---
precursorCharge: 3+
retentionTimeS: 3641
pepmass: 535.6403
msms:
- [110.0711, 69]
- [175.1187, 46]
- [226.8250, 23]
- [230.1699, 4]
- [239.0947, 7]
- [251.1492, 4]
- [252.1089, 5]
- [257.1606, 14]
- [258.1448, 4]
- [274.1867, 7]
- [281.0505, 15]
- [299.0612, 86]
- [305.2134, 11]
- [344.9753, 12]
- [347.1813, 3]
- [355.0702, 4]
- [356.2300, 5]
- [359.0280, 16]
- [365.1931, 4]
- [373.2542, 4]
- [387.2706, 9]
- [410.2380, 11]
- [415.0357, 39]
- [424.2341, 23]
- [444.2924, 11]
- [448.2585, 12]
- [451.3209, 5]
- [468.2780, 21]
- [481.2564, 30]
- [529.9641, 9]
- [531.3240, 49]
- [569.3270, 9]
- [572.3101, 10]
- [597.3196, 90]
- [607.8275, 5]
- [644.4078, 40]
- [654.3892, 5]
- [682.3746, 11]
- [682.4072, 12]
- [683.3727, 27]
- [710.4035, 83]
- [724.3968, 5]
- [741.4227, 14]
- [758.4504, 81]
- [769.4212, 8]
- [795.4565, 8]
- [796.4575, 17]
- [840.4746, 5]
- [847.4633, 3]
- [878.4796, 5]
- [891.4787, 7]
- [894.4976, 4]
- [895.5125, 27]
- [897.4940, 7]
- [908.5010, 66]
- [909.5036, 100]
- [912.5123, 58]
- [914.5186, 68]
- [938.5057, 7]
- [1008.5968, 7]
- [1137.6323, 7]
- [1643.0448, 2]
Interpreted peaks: {"y1": 175.1187, "y2": 274.1867, "y3": 373.2542, "y4": 444.2924, "y5": 531.3240, "y6": 644.4078, "y7": 758.4504, "y8": 895.5125, "y8++": 448.2585, "y9": 1008.5968, "y10": 1137.6323, "y10++": 569.3270, "b1": 468.2780, "b2": 597.3196, "b3": 710.4035, "b4": 847.4633, "b4++": 424.2341, "b5++": 481.2564, "y2-NH3": 257.1606, "y3-NH3": 356.2300, "y7-NH3": 741.4227, "y8-NH3": 878.4796, "b7-H2O++": 572.3101, "b8-H2O++": 607.8275, "a3": 682.4072, "precursor-NH3+++": 529.9641, "internal LH": 251.1492, "internal HN": 252.1089, "internal SAV": 258.1448, "internal LHN": 365.1931, "imm H": 110.0711, "cleaved tag": 305.2134}
Assignment: [TMTpro]-YELHNLSAVVR
Match confidence: 99%
Chemical formula: C66[13C]7H118N18[15N]2O20 | Calculated monoisotopic mass: 1603.9007 Da | Error: -1.0 ppm | Bond coverage: 10 of 10 | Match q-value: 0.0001 | Species: Bdellovibrio bacteriovorus

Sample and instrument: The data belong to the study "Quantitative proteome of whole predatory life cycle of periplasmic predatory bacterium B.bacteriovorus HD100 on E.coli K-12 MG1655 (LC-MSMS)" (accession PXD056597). Organism(s): Bdellovibrio bacteriovorus HD100. Digestion protease: trypsin. Analysis was carried out on Orbitrap Fusion Lumos.